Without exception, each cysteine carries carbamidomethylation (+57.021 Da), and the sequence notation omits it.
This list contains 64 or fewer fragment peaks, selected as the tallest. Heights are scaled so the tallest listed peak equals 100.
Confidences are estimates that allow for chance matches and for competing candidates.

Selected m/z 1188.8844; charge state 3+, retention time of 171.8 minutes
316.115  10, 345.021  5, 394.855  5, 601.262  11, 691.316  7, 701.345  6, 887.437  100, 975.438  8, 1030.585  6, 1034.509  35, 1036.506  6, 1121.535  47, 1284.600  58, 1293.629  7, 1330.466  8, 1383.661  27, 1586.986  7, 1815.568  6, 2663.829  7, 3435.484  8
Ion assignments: y5 = 691.316; y7 +PV = 887.437; y8 +F = 1034.509; y9 +S = 1121.535; y10 +Y = 1284.600; y11 +V = 1383.661; b3 +EGE = 316.115; b5 +WV = 601.262; b9 = 975.438
First choice: EGEWVSMGVVSDGSYGIEEGLVYSFPVQICDR
Conf.: probable
Formula: C157H234N38O53S2; Theoretical neutral mass: 3563.6225 Da; Bonds covered: 9 of 31; Protein's organism: Nematostella vectensis

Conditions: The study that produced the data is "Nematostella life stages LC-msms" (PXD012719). Source species: Nematostella vectensis. The protease used was trypsin. Measured on Q Exactive (HCD).